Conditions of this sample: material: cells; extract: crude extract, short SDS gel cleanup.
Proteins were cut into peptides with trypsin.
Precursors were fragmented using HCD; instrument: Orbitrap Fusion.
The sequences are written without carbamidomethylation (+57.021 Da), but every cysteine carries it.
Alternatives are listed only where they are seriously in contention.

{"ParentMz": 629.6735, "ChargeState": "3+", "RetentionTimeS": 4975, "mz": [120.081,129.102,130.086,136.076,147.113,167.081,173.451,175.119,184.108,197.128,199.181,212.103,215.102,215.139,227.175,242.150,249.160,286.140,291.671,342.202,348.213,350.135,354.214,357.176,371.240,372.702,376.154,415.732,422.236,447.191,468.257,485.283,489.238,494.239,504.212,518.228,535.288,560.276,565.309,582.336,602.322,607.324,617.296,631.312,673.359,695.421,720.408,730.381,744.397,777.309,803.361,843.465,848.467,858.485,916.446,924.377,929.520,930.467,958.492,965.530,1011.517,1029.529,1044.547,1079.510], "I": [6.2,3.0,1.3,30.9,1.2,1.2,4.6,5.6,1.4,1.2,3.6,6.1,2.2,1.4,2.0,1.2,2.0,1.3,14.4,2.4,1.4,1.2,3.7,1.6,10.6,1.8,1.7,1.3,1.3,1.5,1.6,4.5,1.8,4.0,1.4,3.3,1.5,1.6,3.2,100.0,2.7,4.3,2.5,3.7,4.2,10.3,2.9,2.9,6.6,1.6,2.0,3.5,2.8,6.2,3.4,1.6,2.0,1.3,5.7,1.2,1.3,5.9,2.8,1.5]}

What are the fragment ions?
175.119 → y1 +R
371.240 → y3 +PV
485.283 → y4 +N
582.336 → y5 +P
291.671 → y5++
695.421 → y6 +I
348.213 → y6++
858.485 → y7 +Y
929.520 → y8 +A
1044.547 → y9 +D
227.175 → b2 +IL
342.202 → b3 +D
602.322 → b5 +LM[+15.9949]
673.359 → b6 +A
744.397 → b7 +A
843.465 → b8 +V
958.492 → b9 +D
1029.529 → b10 +A
354.214 → y3-NH3
468.257 → y4-NH3
565.309 → y5-NH3
965.530 → b10-CH4SO
1011.517 → b10-H2O
199.181 → a2
184.108 → internal PN-CO
197.128 → internal PV
212.103 → internal PN
215.102 → internal VD
242.150 → internal AAV
286.140 → internal AVD
350.135 → internal DAY
357.176 → internal AAVD
376.154 → internal DLM[+15.9949]
447.191 → internal DLM[+15.9949]A
489.238 → internal LDLM[+15.9949]
136.076 → Y immonium

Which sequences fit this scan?
ILDLM[+15.9949]AAVDAYIPNPVR
Estimated confidence: 0.99

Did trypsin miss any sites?
No, none.

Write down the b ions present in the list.
b2, b3, b5, b6, b7, b8, b9 and b10.

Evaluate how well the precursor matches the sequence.
Taking 629.6730 as the calculated m/z, the error equals +0.8 ppm.

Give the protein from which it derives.
Elongation factor Tu (tuf, A0AA86DX87, Sulfurospirillum multivorans), residues 194 to 210.